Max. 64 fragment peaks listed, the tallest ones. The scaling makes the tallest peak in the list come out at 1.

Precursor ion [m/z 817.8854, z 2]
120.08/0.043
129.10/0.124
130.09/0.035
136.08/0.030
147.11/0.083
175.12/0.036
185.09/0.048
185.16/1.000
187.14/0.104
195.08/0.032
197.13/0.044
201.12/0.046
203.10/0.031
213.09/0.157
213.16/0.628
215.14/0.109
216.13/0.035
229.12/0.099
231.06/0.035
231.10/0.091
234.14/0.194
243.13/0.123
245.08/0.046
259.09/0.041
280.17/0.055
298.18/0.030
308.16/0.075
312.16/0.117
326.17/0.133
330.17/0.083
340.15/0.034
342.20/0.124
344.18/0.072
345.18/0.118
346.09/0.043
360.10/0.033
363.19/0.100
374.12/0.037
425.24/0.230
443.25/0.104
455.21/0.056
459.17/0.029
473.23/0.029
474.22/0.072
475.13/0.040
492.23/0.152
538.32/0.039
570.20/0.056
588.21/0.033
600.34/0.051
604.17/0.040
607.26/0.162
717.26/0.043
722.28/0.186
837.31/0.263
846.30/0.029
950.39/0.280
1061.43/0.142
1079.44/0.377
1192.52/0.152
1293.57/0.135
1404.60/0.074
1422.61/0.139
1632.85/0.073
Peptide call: IVETIELDDDEESK, probability 99%
PTMs: none
Formula: C68H111N15O31
Mass error: -0.5 ppm
Explained intensity: 89%
Neutral mass: 1633.756 Da
Assignments: 129.10 is y1-H2O+; 130.09 is y1-NH3+; 147.11 is y1+; 185.16 is a2+; 187.14 is internal TI-CO; 197.13 is internal TI-H2O; 201.12 is internal VE-CO; 203.10 is internal ET-CO; 213.09 is internal ET-H2O; 213.16 is b2+; 215.14 is internal TI; 216.13 is y2-H2O+; 229.12 is internal VE; 231.06 is internal DD; 231.10 is internal ET; 234.14 is y2+; 243.13 is internal IE; 245.08 is internal DE; 259.09 is internal EE; 312.16 is internal VET-H2O; 326.17 is internal ETI-H2O; 330.17 is internal VET; 342.20 is b3+; 344.18 is internal ETI; 345.18 is y3-H2O+; 346.09 is internal DDD; 360.10 is internal DDE; 363.19 is y3+; 374.12 is internal DEE; 425.24 is b4-H2O+; 443.25 is b4+; 459.17 is internal LDDD; 474.22 is y4-H2O+; 475.13 is internal DDDE; 492.23 is y4+; 538.32 is b5-H2O+; 607.26 is y5+; 722.28 is y6+; 837.31 is y7+; 950.39 is y8+; 1061.43 is y9-H2O+; 1079.44 is y9+; 1192.52 is y10+; 1293.57 is y11+; 1404.60 is y12-H2O+; 1422.61 is y12+

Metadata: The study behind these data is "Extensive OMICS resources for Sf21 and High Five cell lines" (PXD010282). The study covers Spodoptera frugiperda and Trichoplusia ni. Recorded for this sample: strain: Sf21; material: cells; extract: tryptic peptides, high pH reversed-phase prefractionated; method: MaxQuant Andromeda peak list, HCD FTMS. Protease used: trypsin. Multiply charged fragments may be listed at their singly charged m/z, since the data were charge-deconvoluted.